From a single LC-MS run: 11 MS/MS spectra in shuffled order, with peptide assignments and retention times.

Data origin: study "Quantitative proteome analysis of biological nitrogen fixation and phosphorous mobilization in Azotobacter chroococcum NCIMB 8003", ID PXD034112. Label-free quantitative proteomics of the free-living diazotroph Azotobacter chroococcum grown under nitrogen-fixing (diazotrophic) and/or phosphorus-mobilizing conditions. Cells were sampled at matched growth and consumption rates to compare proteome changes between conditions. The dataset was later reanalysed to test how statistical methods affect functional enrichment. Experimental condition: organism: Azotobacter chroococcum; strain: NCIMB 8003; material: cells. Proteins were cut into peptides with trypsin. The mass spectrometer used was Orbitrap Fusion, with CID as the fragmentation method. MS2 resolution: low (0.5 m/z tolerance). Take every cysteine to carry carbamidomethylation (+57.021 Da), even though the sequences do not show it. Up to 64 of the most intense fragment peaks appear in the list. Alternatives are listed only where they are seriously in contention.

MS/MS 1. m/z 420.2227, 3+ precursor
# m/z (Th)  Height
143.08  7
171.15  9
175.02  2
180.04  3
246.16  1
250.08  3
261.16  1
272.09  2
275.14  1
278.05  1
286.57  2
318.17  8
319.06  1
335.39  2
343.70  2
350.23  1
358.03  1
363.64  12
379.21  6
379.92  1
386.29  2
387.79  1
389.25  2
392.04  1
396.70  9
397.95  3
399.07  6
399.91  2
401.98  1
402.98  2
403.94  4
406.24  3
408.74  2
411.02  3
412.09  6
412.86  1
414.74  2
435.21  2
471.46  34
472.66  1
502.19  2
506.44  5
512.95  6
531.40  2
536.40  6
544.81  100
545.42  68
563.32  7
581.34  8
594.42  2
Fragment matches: 435.21 (y3 +YPR), 343.70 (y5²⁺ +NH), 379.21 (y6²⁺ +A), 414.74 (y7²⁺ +A), 471.46 (y8²⁺ +L), 544.81 (y9²⁺ +M(ox)), 363.64 (y9³⁺), 396.70 (y10³⁺ +V), 171.15 (b2 +AV), 318.17 (b3 +M(ox)), 143.08 (a2)
Sequences that fit:
#1 AVM(ox)LAANHYPR 0.99
RT (min): 30.2

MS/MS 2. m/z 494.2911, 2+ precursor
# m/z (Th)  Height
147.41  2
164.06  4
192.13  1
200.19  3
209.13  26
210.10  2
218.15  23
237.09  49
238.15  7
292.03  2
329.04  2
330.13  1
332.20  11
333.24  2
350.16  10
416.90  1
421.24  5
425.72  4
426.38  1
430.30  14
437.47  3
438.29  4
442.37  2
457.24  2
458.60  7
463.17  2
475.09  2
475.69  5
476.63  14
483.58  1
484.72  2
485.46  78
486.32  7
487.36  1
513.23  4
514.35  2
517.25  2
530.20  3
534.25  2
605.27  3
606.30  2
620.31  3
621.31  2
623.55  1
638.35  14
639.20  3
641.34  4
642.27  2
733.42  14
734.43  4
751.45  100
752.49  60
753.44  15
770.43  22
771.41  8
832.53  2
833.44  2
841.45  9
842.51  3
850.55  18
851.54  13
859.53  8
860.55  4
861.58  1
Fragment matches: 218.15 (y2 +AK), 638.35 (y5 +YKE), 751.45 (y6 +I), 850.55 (y7 +V), 425.72 (y7²⁺), 237.09 (b2 +HV), 350.16 (b3 +I), 513.23 (b4 +Y), 641.34 (b5 +K), 770.43 (b6 +E), 841.45 (b7 +A), 200.19 (y2-H2O), 457.24 (y4-H2O), 620.31 (y5-H2O), 733.42 (y6-H2O), 332.20 (b3-H2O), 209.13 (a2), 485.46 (precursor-H2O²⁺), 639.20 (y5 M+1), 642.27 (b5 M+1), 752.49 (y6 M+1), 771.41 (b6 M+1), 842.51 (b7 M+1)
Sequences that fit:
#1 HVIYKEAK 0.99
RT (min): 16.9

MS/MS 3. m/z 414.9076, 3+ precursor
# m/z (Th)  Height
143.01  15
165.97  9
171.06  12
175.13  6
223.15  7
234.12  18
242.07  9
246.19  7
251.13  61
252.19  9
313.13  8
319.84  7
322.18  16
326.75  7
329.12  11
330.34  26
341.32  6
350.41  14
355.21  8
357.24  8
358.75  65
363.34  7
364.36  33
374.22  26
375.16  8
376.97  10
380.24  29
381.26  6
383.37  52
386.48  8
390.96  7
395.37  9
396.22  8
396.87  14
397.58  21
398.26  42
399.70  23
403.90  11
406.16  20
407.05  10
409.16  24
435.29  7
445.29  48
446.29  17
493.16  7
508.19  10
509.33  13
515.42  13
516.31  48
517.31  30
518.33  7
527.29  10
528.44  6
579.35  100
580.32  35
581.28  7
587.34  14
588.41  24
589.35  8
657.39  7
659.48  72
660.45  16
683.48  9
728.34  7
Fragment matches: 175.13 (y1 +R), 246.19 (y2 +A), 374.22 (y3 +Q), 445.29 (y4 +A), 223.15 (y4²⁺), 516.31 (y5 +A), 587.34 (y6 +A), 358.75 (y7²⁺ +E), 398.26 (b3 +RKL), 527.29 (b4 +E), 364.36 (b6²⁺ +EA), 399.70 (b7²⁺ +A), 435.29 (b8²⁺ +A), 380.24 (b3-H2O), 509.33 (b4-H2O), 319.84 (b5-H2O²⁺), 409.16 (precursor-H2O³⁺), 375.16 (y3 M+1), 446.29 (y4 M+1)
Sequences that fit:
#1 RKLEEAAAQAR 0.99
RT (min): 19.2

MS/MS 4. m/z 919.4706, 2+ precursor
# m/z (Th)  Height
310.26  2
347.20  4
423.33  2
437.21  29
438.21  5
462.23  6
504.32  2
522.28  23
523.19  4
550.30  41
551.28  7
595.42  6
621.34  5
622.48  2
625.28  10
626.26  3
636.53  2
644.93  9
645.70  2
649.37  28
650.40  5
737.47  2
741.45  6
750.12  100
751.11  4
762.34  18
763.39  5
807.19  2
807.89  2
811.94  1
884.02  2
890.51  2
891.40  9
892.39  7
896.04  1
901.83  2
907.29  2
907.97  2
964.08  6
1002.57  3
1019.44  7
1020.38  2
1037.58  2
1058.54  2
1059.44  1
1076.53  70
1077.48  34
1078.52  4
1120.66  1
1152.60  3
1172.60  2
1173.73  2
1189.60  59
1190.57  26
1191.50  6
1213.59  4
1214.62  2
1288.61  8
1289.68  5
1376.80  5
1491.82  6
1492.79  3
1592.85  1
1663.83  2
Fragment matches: 347.20 (y3 +TAR), 462.23 (y4 +D), 625.28 (y5 +Y), 762.34 (y6 +H), 891.40 (y7 +E), 1019.44 (y8 +Q), 1189.60 (y10 +IG), 595.42 (y10²⁺), 1288.61 (y11 +V), 644.93 (y11²⁺), 750.12 (y13²⁺ +PL), 437.21 (b4), 550.30 (b5 +L), 649.37 (b6 +V), 1213.59 (b11), 1376.80 (b12 +Y), 1491.82 (b13 +D), 1592.85 (b14 +T), 1663.83 (b15 +A), 1002.57 (y8-NH3), 522.28 (a5), 621.34 (a6), 1076.53 (y9 or b10), 438.21 (b4 M+1), 551.28 (b5 M+1), 626.26 (y5 M+1), 650.40 (b6 M+1), 763.39 (y6 M+1), 1020.38 (y8 M+1), 1190.57 (y10 M+1), 1214.62 (b11 M+1), 1289.68 (y11 M+1), 1492.79 (b13 M+1)
Sequences that fit:
#1 (pyro)-QLDPLVIGQEHYDTAR 0.99
RT (min): 68.9

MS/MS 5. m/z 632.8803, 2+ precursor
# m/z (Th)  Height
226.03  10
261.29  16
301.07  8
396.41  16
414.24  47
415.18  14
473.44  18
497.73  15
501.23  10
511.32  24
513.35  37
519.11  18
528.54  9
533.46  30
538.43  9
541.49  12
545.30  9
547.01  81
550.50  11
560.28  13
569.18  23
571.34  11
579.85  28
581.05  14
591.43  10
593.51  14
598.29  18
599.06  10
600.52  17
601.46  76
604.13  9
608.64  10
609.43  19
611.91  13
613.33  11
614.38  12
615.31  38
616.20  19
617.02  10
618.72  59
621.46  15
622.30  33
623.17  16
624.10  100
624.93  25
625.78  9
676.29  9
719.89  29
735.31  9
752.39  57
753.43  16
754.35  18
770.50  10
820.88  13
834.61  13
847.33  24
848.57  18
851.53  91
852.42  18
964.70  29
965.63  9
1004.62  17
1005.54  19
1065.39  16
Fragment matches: 261.29 (y2 +NK), 511.32 (y4 +HL), 752.39 (y6 +IQ), 851.53 (y7 +V), 964.70 (y8 +I), 547.01 (y9²⁺ +K), 301.07 (b3 +GDK), 414.24 (b4 +I), 513.35 (b5 +V), 1004.62 (b9), 624.10 (precursor-H2O²⁺), 415.18 (b4 M+1), 753.43 (y6 M+1), 852.42 (y7 M+1), 965.63 (y8 M+1)
Sequences that fit:
#1 GDKIVIQHLNK 0.99
RT (min): 26.4

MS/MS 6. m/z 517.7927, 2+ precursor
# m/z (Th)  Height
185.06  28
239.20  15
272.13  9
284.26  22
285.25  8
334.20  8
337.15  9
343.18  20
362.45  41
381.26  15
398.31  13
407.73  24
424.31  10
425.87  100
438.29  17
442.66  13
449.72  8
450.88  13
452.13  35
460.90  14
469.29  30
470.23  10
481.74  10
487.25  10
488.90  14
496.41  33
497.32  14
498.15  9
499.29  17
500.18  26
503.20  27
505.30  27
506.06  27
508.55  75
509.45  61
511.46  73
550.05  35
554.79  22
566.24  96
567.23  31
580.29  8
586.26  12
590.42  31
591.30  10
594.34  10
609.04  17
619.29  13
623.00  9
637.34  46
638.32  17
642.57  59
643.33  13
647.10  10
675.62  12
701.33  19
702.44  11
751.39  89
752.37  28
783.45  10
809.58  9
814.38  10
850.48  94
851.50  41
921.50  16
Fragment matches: 438.29 (y4), 566.24 (y6 +GA), 637.34 (y7 +A), 751.39 (y8 +N), 850.48 (y9 +V), 425.87 (y9²⁺), 921.50 (y10 +A), 185.06 (b2 +LA), 284.26 (b3 +V), 398.31 (b4 +N), 469.29 (b5 +A), 619.29 (y7-H2O), 580.29 (b7-NH3), 381.26 (y3 or b4-NH3), 508.55 (precursor-H2O²⁺), 470.23 (b5 M+1), 567.23 (y6 M+1), 638.32 (y7 M+1), 752.37 (y8 M+1), 851.50 (y9 M+1)
Sequences that fit:
#1 LAVNAGAGSFK 0.99
RT (min): 38.7

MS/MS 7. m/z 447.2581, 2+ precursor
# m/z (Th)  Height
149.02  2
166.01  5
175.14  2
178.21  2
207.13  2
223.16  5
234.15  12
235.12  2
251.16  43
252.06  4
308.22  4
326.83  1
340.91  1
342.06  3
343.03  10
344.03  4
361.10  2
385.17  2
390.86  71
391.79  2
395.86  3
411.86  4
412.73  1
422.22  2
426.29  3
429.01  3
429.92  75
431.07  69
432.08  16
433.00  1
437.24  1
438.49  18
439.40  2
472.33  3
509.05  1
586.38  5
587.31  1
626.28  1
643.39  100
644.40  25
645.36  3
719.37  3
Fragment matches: 175.14 (y1 +R), 472.33 (y4 +SPI), 586.38 (y5 +N), 643.39 (y6 +G), 390.86 (y7²⁺ +H), 251.16 (b2 +IH), 308.22 (b3 +G), 422.22 (b4 +N), 719.37 (b7 +SPI), 234.15 (b2-NH3), 223.16 (a2), 438.49 (precursor-H2O²⁺), 587.31 (y5 M+1), 644.40 (y6 M+1)
Sequences that fit:
#1 IHGNSPIR 0.99
RT (min): 19.3

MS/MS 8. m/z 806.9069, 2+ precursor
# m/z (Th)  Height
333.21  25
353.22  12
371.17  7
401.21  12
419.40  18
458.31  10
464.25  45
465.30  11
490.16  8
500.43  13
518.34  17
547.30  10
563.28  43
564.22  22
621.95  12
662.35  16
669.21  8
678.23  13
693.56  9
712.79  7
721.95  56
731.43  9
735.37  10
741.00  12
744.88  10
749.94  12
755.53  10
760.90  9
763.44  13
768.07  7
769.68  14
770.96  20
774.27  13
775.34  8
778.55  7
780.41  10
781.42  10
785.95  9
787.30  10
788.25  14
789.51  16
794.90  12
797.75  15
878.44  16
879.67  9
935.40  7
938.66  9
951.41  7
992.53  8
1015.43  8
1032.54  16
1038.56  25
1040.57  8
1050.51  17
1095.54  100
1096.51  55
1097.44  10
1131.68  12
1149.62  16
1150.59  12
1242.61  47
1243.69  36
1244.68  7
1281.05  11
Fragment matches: 333.21 (y3 +GTR), 464.25 (y4 +M), 563.28 (y5 +V), 662.35 (y6 +V), 763.44 (y7 +T), 878.44 (y8 +D), 1038.56 (y9 +C), 1095.54 (y10 +G), 1242.61 (y11 +F), 621.95 (y11²⁺), 721.95 (y13²⁺ +SL), 371.17 (b4), 518.34 (b5 +F), 735.37 (b7 +GC), 951.41 (b9 +DT), 1050.51 (b10 +V), 1149.62 (b11 +V), 712.79 (y13-H2O²⁺), 353.22 (b4-H2O), 1032.54 (b10-H2O), 547.30 (a6), 465.30 (y4 M+1), 1096.51 (y10 M+1), 1150.59 (b11 M+1), 1243.69 (y11 M+1)
Sequences that fit:
#1 AVSLFGCDTVVMGTR 0.99
RT (min): 65.9

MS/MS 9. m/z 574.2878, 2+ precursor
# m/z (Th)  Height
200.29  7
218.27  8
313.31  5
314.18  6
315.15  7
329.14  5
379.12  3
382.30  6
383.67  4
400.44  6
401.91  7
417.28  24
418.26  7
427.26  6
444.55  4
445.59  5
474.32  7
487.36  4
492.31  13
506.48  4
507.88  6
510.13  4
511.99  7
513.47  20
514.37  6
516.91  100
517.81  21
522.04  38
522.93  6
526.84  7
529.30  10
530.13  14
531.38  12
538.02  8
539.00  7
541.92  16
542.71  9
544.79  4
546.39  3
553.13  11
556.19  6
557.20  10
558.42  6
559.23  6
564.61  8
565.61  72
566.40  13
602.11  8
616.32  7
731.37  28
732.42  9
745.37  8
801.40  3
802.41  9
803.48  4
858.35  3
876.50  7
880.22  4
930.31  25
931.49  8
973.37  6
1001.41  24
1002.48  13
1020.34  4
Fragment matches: 218.27 (y2 +AK), 417.28 (y4 +AQ), 546.39 (y5 +E), 745.37 (y7 +QA), 876.50 (y8 +M), 516.91 (y9²⁺ +R), 531.38 (b4), 731.37 (b6 +AE), 802.41 (b7 +A), 930.31 (b8 +Q), 1001.41 (b9 +A), 329.14 (y3-NH3), 529.30 (y5-NH3), 565.61 (precursor-H2O²⁺), 418.26 (y4 M+1), 732.42 (b6 M+1), 803.48 (b7 M+1), 931.49 (b8 M+1), 1002.48 (b9 M+1)
Sequences that fit:
#1 DRMQAEAQAK 0.99
RT (min): 18.4

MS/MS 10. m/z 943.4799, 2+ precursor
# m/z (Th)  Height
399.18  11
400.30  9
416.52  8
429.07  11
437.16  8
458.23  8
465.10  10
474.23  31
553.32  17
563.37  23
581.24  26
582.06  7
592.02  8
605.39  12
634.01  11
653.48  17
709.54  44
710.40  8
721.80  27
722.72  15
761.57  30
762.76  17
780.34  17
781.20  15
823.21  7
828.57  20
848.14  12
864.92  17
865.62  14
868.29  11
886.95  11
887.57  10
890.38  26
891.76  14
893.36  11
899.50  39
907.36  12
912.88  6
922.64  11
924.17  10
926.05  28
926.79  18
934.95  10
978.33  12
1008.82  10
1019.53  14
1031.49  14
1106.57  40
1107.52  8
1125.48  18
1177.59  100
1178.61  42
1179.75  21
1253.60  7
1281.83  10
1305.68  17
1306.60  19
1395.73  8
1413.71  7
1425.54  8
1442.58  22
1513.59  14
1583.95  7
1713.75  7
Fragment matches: 474.23 (y4), 605.39 (y5 +M), 761.57 (y7 +GV), 890.38 (y8 +E), 1019.53 (y9 +E), 1106.57 (y10 +S), 1177.59 (y11 +A), 1305.68 (y12 +K), 653.48 (y12²⁺), 1442.58 (y13 +H), 721.80 (y13²⁺), 1513.59 (y14 +A), 581.24 (b6), 709.54 (b7 +K), 780.34 (b8 +A), 1125.48 (b11 +SEE), 592.02 (b12²⁺ +G), 978.33 (b10-H2O), 1395.73 (b14-NH3), 553.32 (a6), 1253.60 (a13), 563.37 (b6-H2O or b11²⁺), 582.06 (b6 M+1), 710.40 (b7 M+1), 762.76 (y7 M+1), 1178.61 (y11 M+1)
Sequences that fit:
#1 GAMLAHKASEEGVMVAER 0.99
RT (min): 34.4

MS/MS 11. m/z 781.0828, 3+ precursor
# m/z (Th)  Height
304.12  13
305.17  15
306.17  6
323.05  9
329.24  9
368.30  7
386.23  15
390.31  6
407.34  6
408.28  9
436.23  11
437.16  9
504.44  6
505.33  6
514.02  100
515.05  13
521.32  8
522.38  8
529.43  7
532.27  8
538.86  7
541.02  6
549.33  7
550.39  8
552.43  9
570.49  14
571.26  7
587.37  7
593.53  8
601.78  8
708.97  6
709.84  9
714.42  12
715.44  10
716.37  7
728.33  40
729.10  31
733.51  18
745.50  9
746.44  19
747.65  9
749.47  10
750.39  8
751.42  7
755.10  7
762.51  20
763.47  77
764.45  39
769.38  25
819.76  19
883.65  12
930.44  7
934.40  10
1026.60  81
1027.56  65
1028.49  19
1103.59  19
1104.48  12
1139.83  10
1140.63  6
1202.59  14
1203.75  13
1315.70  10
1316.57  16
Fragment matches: 386.23 (y3 +PNR), 714.42 (y6 +AEK), 1026.60 (y10), 514.02 (y10²⁺), 570.49 (y11²⁺ +L), 733.51 (y15²⁺), 819.76 (y17²⁺ +TA), 883.65 (y18²⁺ +K), 934.40 (y19²⁺ +T), 1103.59 (b11), 552.43 (b11²⁺), 1202.59 (b12 +V), 601.78 (b12²⁺), 1315.70 (b13 +L), 368.30 (y3-H2O), 1027.56 (y10 M+1), 1104.48 (b11 M+1), 1203.75 (b12 M+1)
Sequences that fit:
#1 SEEETKTAGGIVLPGSAAEKPNR 0.99
RT (min): 36.5